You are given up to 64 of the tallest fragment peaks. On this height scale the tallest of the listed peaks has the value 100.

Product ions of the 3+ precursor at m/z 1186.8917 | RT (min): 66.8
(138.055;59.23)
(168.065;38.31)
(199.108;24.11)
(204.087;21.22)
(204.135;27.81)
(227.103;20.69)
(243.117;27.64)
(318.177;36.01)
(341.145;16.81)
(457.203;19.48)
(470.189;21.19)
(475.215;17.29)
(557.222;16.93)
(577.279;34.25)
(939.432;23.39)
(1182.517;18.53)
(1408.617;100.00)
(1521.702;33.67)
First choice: TTNSAWGLAAVVC[Carbamidomethyl]YTQNTVLPENESFQC[Carbamidomethyl]VNGK (good, 90%)
Calculated monoisotopic mass: 3557.6555 Da
Share of listed intensity explained: 74%
Cleavages seen: 8 of 31
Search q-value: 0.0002
Taxon: Equus caballus
Assigned peaks: y12 = 1408.617, y3 = 318.177, y5 = 577.279, y13 = 1521.702, y2 = 204.135, int. PE-CO = 199.108, y8 = 939.432, int. PENE = 470.189, int. PE = 227.103, b5-H2O = 457.203, y10 = 1182.517, b5 = 475.215, int. PENES = 557.222, int. PEN = 341.145

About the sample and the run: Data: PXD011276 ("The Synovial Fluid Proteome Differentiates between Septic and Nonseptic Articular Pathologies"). Species: Equus caballus. Experimental condition: material: synovial fluid; health: osteochondrosis; extract: ProteoMiner low-abundance protein enrichment, on-bead tryptic digest. The digest was prepared with trypsin. MS used: Q Exactive.